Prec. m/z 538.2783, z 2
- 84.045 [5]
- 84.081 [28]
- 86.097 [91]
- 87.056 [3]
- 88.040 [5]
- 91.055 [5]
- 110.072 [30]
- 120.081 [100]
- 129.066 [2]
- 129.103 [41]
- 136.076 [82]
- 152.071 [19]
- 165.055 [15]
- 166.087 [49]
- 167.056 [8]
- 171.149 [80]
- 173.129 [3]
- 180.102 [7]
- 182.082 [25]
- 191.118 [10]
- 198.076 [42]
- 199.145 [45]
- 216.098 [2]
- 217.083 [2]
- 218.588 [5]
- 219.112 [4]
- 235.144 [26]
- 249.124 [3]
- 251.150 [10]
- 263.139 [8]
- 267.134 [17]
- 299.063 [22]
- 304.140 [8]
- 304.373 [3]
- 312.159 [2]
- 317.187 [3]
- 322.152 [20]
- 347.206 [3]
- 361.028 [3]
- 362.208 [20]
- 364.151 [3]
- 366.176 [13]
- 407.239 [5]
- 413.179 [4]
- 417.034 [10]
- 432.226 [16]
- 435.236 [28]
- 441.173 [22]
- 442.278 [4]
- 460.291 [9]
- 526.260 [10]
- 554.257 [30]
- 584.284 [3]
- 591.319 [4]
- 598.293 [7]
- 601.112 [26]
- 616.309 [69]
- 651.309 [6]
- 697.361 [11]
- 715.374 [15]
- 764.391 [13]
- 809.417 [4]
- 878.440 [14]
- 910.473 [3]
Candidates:
1) FAKIYADTF 0.99
Theoretical neutral mass: 1074.5386 Da | Precursor mass error: +3.2 ppm | Share of listed intensity explained: 35% | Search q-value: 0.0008 | Source protein: 116 kDa U5 small nuclear ribonucleoprotein component (EFTUD2, Q15029) | Protein positions: 323-331 | Species: Homo sapiens
Peak labels: y1 (166.087); y2 (267.134); b2 (219.112); b3 (347.206); b4 (460.291); b7 (809.417); b8 (910.473); y2-H2O (249.124); y3-H2O (364.151); b4-H2O (442.278); a2 (191.118); imm K-NH3 (84.081); imm L/I (86.097); imm D (88.040); imm F (120.081); imm Y (136.076)

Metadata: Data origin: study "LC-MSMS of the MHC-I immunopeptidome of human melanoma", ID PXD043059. This sample is of Homo sapiens origin. The sample: extract: MHC class I immunoprecipitated peptides. Protease digestion: not performed. Mass spectrometer used: orbitrap.